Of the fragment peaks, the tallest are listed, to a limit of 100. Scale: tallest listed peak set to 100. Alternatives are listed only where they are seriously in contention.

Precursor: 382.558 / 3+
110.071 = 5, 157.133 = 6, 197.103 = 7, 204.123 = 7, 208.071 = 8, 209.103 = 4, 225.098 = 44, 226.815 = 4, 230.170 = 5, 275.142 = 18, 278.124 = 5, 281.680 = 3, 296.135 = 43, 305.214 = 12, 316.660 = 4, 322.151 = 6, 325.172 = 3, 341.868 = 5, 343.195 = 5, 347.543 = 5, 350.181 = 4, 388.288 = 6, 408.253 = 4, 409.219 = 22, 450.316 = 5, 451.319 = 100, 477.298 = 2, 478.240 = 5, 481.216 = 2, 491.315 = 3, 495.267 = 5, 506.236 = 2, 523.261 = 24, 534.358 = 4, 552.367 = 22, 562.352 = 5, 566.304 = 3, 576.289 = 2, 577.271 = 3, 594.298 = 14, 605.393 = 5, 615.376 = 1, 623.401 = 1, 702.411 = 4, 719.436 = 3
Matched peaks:
ion	m/z
y1	451.32
y2	552.37
y3	623.40
b2	225.10
b3	296.14
b4	409.22
b5	523.26
b6	594.30
y2-H2O	534.36
y3-H2O	605.39
y4-H2O	719.44
b3-H2O	278.12
b5-NH3	506.24
b6-H2O	576.29
b6-NH3	577.27
a2	197.10
a5	495.27
a6	566.30
internal-HA	209.10
Imm-H	110.07
tag ion	305.21
Proposed sequence: SHALNATK(tmtpro) - 99%
Chemical formula: C43[13C]7H85N13[15N]2O15; Intensity explained: 73%; Bonds covered: 6 of 7; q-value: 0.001; Precursor neutral mass: 1144.652 Da

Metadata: Proteolysis: trypsin. Mass spectrometer used: Orbitrap Fusion Lumos.